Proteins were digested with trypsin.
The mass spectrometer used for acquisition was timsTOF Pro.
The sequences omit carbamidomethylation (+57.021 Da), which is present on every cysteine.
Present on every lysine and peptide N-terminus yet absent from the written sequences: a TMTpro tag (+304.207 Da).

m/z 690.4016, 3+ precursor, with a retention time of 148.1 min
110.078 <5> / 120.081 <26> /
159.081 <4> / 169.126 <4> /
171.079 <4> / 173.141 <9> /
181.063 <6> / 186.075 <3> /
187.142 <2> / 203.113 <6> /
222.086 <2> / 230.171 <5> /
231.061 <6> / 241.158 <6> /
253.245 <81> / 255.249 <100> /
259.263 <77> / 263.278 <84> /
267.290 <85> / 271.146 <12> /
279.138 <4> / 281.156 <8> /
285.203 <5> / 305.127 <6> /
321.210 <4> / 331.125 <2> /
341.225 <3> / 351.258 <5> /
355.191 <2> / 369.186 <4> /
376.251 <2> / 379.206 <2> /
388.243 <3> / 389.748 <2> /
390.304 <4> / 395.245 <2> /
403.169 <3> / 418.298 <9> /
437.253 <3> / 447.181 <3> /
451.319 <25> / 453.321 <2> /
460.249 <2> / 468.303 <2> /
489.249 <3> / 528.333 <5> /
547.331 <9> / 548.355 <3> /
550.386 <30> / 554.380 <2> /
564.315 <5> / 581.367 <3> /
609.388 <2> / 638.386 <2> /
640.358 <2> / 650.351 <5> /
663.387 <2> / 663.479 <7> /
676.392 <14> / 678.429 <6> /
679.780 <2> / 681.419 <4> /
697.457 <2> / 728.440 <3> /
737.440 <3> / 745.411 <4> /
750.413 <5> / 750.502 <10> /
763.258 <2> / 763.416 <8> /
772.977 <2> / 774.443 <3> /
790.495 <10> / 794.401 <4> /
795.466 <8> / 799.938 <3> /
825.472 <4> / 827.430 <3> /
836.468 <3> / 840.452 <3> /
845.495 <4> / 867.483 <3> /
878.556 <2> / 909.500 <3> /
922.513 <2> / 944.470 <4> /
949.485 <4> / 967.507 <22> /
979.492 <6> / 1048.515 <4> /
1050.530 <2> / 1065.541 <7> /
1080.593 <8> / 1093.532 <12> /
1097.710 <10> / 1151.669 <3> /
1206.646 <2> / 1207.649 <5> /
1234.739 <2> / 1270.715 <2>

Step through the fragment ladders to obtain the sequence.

Charge 3+ and m/z 690.4016 put the neutral mass of the precursor at 2068.183 Da.

y series, read from the C-terminus, beginning at water plus a proton (19.018):
y1 451.319: +432.301 = K(+304.21)
y2 550.386: +99.067 = V
y3 663.479: +113.093 = L/I
y4 750.502: +87.023 = S
From the last y ion to the intact peptide (MH+): 1318.69 = a stretch of undetermined residues

b series, N-terminal end first, starting from the mass of a proton (1.007):
b1 418.298: +417.291 = L/I with the terminal +304.21
b2 547.331: +129.033 = E
b3 676.392: +129.061 = E
b4 763.416: +87.024 = S
b6 979.492: +216.076 = a gap, perhaps D + T, or E + S
b7 1093.532: +114.040 = N

b 1093.532 plus y 750.502 differs from the neutral mass plus two protons by 226.16 = perhaps L/I + L/I

Sequence with mass gaps: LEES(216.076 Da)N(226.16 Da)SLVK. Read L as L or I.

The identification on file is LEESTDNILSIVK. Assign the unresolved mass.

Gap 216.076 -> TD (216.075)
Gap 226.16 -> IL (226.168)
Its calculated mass is 2068.191 Da, and the precursor gives 2068.183.

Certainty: 0.99
Ions assigned:
  451.319 y1+
  550.386 y2+
  663.479 y3+
  750.502 y4+
  418.298 b1+
  547.331 b2+
  676.392 b3+
  763.416 b4+
  979.492 b6+
  1093.532 b7+
  745.411 b4-H2O+
  390.304 a1+
  1065.541 a7+